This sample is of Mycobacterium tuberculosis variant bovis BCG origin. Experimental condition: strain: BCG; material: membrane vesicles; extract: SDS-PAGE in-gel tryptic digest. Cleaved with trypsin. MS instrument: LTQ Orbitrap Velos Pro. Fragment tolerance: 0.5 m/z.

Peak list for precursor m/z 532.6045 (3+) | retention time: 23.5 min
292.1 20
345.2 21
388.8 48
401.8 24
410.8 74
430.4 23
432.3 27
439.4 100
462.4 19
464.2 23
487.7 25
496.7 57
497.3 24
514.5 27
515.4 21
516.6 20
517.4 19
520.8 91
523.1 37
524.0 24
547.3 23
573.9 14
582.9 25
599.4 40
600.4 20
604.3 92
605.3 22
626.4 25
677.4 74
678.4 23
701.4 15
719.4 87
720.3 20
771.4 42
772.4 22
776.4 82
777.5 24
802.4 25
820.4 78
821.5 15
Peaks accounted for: 345.2 (y3 +GLR) | 432.3 (y4 +S) | 547.3 (y5 +D) | 604.3 (y6 +G) | 719.4 (y7 +D) | 820.4 (y8 +T) | 410.8 (y8(2+)) | 462.4 (b3 +[Carbamidomethyl]-KLY) | 677.4 (b5 +SQ) | 776.4 (b6 +V) | 388.8 (b6(2+)) | 439.4 (b7(2+) +T) | 496.7 (b8(2+) +D) | 582.9 (b10(2+) +GD) | 626.4 (b11(2+) +S) | 701.4 (y7-H2O) | 802.4 (y8-H2O) | 401.8 (y8-H2O(2+)) | 430.4 (b7-H2O(2+)) | 573.9 (b10-H2O(2+)) | 605.3 (y6+i) | 678.4 (b5+i) | 720.3 (y7+i) | 777.5 (b6+i) | 821.5 (y8+i)
Peptide call: [Carbamidomethyl]-KLYSQVTDGDSGLR
Probability: 35%
Close rivals: K[Carbamidomethyl]LYSQVTDGDSGLR (confidence 25%)
Neutral mass: 1594.792 Da